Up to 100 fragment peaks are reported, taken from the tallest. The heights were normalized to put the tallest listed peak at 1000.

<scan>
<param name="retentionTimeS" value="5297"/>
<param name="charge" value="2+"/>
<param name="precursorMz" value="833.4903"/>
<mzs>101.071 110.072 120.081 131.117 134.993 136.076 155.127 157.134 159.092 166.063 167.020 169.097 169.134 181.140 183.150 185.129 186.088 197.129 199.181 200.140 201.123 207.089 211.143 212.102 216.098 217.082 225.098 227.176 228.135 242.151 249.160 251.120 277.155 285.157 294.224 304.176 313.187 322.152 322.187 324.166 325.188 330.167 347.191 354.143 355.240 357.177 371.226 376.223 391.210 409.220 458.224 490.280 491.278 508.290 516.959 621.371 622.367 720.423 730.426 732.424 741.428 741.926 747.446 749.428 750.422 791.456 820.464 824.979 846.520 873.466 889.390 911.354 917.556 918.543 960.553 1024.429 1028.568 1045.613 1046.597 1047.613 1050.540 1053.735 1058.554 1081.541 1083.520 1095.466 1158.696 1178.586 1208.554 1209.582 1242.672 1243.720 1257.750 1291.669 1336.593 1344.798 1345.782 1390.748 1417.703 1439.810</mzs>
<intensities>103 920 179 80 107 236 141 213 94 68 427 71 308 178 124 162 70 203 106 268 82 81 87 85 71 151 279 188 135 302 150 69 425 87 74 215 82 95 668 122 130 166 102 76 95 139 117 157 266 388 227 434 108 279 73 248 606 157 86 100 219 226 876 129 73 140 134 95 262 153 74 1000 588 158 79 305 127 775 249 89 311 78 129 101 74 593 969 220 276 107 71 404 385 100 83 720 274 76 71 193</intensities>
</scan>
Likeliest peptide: ALHSVLQAVPLNELR(+6.02) (99%)
Calculated monoisotopic mass: 1664.9669 Da
Precursor mass error: -0.5 ppm
Share of listed intensity explained: 58%
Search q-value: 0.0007
Source protein: 26S proteasome non-ATPase regulatory subunit 5 (PSMD5, Q16401)
Protein's organism: Homo sapiens
Residues whose order the peaks leave open: A1-L2, P10-N12
Marked peaks:
1158.696 y10
110.072 Imm-H
747.446 y6
1045.613 y9
1344.798 y12
322.187 b3
622.367 b12(2+)
917.556 y8
490.280 b5-H2O
1243.720 b12
409.220 b4
1257.750 y11
169.134 internal VP-CO
242.151 internal LQ
508.290 b5
225.098 internal HS
200.140 internal LN-CO
391.210 b4-H2O
846.520 y7
621.371 b6
741.926 y13(2+) isotope
741.428 y13(2+)
304.176 b3-H2O
157.134 a2
197.129 internal VP
181.140 y1
185.129 b2
357.177 internal LNE
228.135 internal LN
820.464 b8
325.188 internal PLN
749.428 b7
183.150 internal PL-CO
324.166 internal HSV
101.071 Imm-Q
732.424 y13-H2O(2+)
824.979 parent-NH3(2+)
211.143 internal PL
730.426 y6-NH3
313.187 internal LQA
207.089 internal HS-H2O
294.224 y2

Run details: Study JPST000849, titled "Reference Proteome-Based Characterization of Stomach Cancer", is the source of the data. The sample was prepared from Homo sapiens. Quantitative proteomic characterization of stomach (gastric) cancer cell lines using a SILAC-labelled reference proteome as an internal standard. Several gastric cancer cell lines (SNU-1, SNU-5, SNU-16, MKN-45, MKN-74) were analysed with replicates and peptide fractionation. Conditions of this sample: strain: SNU-1; material: cells; health: stomach cancer; fraction: fraction 7. The protease used was trypsin. Instrument: Q Exactive; fragmentation: HCD.